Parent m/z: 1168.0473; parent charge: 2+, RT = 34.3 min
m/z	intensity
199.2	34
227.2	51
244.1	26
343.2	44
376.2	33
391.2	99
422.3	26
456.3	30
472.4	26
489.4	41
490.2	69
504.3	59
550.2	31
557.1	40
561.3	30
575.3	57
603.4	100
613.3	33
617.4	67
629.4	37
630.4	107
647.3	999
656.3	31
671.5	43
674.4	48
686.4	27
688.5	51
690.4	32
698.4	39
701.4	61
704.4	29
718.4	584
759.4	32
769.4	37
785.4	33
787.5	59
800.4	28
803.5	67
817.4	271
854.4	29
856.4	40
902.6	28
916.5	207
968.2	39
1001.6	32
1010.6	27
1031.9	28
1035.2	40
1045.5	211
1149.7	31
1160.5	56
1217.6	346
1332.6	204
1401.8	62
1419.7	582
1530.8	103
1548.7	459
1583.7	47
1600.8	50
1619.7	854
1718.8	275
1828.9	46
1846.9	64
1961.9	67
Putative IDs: {"ILFDQVAESDGDEVVAPGASC[Carbamidomethyl]R": 0.99}
Molecular formula: C98H155N27O37S
Calculated mass: 2334.0798 Da
Precursor neutral mass: 2334.080 Da
Order not shown by the fragments: E13-V14, G18-A19, S20-R22
Peak assignments: 199.2 a2, 227.2 b2, 422.3 y3, 489.4 b4, 550.2 y5, 617.4 b5, 629.4 y6-H2O, 630.4 y6-NH3, 647.3 y6, 688.5 a6, 698.4 b6-H2O, 718.4 y7, 759.4 a7, 769.4 b7-H2O, 787.5 b7, 800.4 y8-NH3, 817.4 y8, 916.5 y9 or b8, 1045.5 y10, 1160.5 y11, 1217.6 y12, 1332.6 y13, 1419.7 y14, 1530.8 y15-H2O, 1548.7 y15, 1600.8 b15-NH3, 1619.7 y16, 1718.8 y17, 1828.9 y18-H2O, 1846.9 y18, 1961.9 y19

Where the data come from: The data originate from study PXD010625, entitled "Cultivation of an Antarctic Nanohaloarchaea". Experimental condition: run type: fraction series; organism: Candidatus Nanohaloarchaeum antarcticus with Halorubrum lacusprofundi (enrichment co-culture); material: cells (whole cell protein extract); extract: SDS-PAGE gel slice, in-gel trypsin digest; fraction: gel slice 95-175 kDa. Digested with trypsin. MS/MS acquired on Orbitrap Fusion Lumos. Fragment m/z values are accurate only to about 0.5.